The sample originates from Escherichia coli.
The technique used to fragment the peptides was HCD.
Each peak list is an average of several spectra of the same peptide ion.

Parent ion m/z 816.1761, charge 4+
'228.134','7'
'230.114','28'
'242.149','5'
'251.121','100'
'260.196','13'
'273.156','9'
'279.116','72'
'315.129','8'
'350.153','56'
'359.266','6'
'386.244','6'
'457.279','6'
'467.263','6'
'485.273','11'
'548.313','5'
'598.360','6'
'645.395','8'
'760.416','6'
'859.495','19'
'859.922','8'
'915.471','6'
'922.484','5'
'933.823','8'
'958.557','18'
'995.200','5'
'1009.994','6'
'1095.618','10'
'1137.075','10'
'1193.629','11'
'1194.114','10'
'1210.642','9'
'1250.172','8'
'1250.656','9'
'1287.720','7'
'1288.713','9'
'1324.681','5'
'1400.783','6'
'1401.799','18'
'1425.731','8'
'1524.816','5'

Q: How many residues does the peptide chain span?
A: The peptide has 31 residues.

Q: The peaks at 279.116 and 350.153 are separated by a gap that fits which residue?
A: Taking the difference yields 71.037, in agreement with alanine (A), residue mass 71.037.

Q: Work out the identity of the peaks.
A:
  260.196 y2+ +IK
  359.266 y3+ +V
  645.395 y6+ +NAT
  760.416 y7+ +D
  859.495 y8+ +V
  958.557 y9+ +V
  1095.618 y10+ +H
  548.313 y10++
  1210.642 y11+ +N(deam)
  1324.681 y12+ +N
  1425.731 y13+ +T
  1524.816 y14+ +V
  922.484 y17++ +GYV
  1137.075 y21++
  1193.629 y22++ +I
  1250.172 y23++ +I
  933.823 y27+++
  995.200 y29+++ +AL
  279.116 b2+ +FM
  350.153 b3+ +A
  251.121 a2+
  242.149 ALG internal
  1194.114 y22++ isotope
  1250.656 y23++ isotope

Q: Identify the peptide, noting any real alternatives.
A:
1. FMALGSGVIIDADKGYVVTNN(deam)HVVDNATVIK | 90%
2. FMALGSGVIIDADKGYVVTN(deam)NHVVDNATVIK | 10%
Localization is not certain.

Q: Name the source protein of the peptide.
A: Periplasmic serine endoprotease DegP (degP, P0C0V0), residues 110 to 140.

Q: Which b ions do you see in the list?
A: b2 and b3.

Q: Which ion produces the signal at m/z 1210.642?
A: It is y11+ at m/z 1210.642: the last 11 residues (NHVVDNATVIK), charge 1+.